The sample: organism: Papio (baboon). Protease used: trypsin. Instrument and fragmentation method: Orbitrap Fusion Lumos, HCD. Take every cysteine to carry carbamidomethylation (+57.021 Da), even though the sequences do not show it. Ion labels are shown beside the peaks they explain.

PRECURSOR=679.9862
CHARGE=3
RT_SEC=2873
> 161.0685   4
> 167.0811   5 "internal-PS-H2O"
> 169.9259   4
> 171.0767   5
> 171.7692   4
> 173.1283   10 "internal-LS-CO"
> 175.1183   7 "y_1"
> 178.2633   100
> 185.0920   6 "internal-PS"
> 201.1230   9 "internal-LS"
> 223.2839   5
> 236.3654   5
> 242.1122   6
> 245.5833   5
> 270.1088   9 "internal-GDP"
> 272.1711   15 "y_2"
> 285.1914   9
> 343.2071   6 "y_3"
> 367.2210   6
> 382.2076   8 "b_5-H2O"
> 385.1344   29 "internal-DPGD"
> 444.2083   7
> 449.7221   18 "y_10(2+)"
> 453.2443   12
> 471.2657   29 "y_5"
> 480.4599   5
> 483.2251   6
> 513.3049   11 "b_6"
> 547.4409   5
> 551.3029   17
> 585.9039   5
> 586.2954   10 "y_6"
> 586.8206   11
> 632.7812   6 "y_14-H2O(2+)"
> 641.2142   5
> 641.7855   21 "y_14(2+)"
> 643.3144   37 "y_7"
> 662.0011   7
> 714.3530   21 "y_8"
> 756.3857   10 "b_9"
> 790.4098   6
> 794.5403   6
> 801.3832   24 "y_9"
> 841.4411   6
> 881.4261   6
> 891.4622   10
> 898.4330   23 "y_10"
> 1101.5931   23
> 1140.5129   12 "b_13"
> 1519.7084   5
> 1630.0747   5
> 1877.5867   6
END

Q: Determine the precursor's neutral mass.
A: Neutral mass: 2036.937 Da; formula: (m/z − 1.00728) × 3.

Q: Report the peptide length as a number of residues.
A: The peptide has 23 residues.

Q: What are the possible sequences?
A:
* AAGLSLAGDPGDDPSAGDGAAPR (confidence 99%)

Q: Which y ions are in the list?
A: y1, y2, y3, y5, y6, y7, y8, y9, y10 and y14.